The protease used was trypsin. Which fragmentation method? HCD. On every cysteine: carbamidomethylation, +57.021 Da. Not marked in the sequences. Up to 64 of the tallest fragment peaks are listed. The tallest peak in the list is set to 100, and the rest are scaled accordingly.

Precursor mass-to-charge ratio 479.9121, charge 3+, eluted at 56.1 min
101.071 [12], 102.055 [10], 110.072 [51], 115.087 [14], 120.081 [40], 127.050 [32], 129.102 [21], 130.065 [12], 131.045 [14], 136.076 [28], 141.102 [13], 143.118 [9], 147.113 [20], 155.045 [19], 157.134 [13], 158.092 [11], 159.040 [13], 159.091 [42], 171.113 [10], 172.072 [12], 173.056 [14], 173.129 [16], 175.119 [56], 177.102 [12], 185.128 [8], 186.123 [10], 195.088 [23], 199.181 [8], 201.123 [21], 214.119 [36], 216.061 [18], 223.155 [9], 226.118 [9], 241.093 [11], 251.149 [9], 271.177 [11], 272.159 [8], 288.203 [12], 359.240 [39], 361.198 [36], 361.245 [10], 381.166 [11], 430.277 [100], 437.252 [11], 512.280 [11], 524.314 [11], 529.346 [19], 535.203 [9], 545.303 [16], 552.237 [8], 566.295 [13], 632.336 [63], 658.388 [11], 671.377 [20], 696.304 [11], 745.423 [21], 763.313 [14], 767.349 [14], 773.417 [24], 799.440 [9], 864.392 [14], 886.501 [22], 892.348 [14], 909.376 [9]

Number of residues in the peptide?
13 residues.

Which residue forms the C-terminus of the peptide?
R = arginine.

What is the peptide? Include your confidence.
1. GNWGHLDQ[Deamidated]VAALR	confident

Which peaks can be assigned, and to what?
175.119,y1
288.203,y2
359.240,y3
430.277,y4
529.346,y5
658.388,y6
773.417,y7
886.501,y8
512.280,y9^2
172.072,b2
552.237,b5
909.376,b8
158.092,y1-NH3
271.177,y2-NH3
155.045,b2-NH3
535.203,b5-NH3
763.313,b7-NH3
892.348,b8-NH3
143.118,int. VA-CO
157.134,int. AL-CO
171.113,int. VA
185.128,int. AL
195.088,int. GH
223.155,int. HL-CO
251.149,int. HL
381.166,int. WGH
110.072,immonium H
159.091,immonium W

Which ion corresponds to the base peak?
The signal at m/z 430.277 is annotated y4: the last 4 residues (AALR), charge 1+.